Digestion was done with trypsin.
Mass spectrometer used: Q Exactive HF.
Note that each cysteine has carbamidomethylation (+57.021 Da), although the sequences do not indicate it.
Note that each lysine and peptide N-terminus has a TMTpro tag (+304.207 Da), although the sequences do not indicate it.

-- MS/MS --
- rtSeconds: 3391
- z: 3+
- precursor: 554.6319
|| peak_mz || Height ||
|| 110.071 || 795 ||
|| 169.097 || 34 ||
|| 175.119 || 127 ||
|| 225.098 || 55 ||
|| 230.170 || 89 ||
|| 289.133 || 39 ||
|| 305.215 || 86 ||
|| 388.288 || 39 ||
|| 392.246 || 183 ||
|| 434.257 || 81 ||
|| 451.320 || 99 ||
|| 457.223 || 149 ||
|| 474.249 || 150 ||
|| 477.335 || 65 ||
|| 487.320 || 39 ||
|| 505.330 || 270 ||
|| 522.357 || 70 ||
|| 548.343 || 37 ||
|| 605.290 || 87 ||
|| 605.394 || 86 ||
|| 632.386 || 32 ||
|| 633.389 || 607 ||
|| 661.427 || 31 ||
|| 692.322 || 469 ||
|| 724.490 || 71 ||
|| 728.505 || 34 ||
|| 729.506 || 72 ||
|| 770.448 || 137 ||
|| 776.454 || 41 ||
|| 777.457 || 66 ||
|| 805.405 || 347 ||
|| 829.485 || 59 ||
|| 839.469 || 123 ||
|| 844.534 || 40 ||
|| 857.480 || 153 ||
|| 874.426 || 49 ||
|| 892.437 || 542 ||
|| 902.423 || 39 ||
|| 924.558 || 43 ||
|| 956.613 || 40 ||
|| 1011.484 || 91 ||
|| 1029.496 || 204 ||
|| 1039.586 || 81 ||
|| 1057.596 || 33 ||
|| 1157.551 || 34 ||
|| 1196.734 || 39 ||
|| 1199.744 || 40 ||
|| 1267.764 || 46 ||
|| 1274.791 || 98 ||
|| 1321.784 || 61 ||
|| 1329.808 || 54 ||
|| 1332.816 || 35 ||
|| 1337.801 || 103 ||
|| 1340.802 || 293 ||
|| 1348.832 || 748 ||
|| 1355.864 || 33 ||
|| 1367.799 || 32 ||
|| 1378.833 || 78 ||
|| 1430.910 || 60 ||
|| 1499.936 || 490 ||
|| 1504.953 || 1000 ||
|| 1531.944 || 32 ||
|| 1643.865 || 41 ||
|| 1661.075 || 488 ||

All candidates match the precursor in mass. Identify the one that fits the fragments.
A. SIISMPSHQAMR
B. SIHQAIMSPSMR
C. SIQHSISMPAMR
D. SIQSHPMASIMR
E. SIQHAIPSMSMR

SIQHSISMPAMR, labeled C. b and y ions with a match: 4 for A, 6 for B, 14 for C, 8 for D and 8 for E.

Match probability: 0.99
Identified fragments: 110.071 imm H | 169.097 internal PA | 175.119 y1 | 225.098 internal HS | 289.133 y2-NH3 | 305.215 intact tag | 392.246 b1 | 457.223 y4-NH3 | 474.249 y4 | 477.335 a2 | 487.320 b2-H2O | 505.330 b2 | 605.290 y5 | 605.394 a3 | 633.389 b3 | 692.322 y6 | 770.448 b4 | 805.405 y7 | 829.485 a5 | 839.469 b5-H2O | 857.480 b5 | 874.426 y8-H2O | 892.437 y8 | 1011.484 y9-H2O | 1029.496 y9 | 1039.586 b7-H2O | 1057.596 b7 | 1157.551 y10